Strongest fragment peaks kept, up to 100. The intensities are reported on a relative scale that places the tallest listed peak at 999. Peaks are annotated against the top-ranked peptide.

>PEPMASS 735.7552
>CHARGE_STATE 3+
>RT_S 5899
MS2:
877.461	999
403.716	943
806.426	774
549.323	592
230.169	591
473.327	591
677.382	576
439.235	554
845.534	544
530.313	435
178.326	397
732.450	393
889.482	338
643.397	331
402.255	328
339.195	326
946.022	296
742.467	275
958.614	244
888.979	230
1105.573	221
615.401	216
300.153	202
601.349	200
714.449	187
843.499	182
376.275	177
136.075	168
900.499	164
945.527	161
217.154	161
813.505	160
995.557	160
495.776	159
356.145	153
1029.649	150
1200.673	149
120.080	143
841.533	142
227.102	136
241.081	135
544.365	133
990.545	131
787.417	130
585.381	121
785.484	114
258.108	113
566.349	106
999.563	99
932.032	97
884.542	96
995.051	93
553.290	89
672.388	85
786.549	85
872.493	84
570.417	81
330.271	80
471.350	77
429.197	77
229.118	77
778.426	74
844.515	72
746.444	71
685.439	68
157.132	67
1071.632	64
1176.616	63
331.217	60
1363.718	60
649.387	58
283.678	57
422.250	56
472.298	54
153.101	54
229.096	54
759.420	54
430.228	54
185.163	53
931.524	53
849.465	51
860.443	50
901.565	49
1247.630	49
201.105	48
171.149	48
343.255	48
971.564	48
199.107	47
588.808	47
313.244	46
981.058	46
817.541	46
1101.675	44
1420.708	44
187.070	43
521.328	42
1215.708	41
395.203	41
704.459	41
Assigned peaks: 120.080 Imm-F; 217.154 y2; 230.169 tag ion; 258.108 DAA internal; 300.153 ALD internal; 331.217 b1; 402.255 b2; 429.197 EALD internal; 521.328 a3; 530.313 GDK(tmt) internal; 549.323 b3; 570.417 K(tmt)LV internal; 601.349 AGDK(tmt) internal; 643.397 GDK(tmt)L internal; 649.387 a4; 677.382 b4; 685.439 DK(tmt)LV internal; 778.426 a5; 806.426 b5; 849.465 a6; 860.443 b6-NH3; 877.461 b6; 888.979 b13 2+; 889.482 b13 2+ iso1; 945.527 b14 2+; 946.022 b14 2+ iso1; 958.614 y7; 990.545 b7; 995.051 b15 2+; 995.557 b15 2+ iso1; 1029.649 y8; 1105.573 b8; 1176.616 b9; 1215.708 y10
Peptide: (tmt)-TAFQEALDAAGDK(tmt)LVVV
Estimated confidence: secure
Runners-up: none found
Formula: C94[13C]8H167N21[15N]2O30 | Calculated mass: 2204.2458 Da | Precursor error: -0.9 ppm | Backbone bonds with an ion: 13 of 16 | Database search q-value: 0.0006 | Protein match: Thioredoxin (TXN, P10599) | Residues: 9-25 | Observed mass: 2204.244 Da | Peptide ends: one end was not made by the enzyme | Stretches of unproven order: G11-K13

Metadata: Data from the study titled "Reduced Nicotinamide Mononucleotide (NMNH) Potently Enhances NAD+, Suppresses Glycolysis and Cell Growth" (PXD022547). Sample: Homo sapiens. Proteolysis: trypsin. The fragmentation method was HCD, and the measurements were made on Orbitrap Fusion Lumos.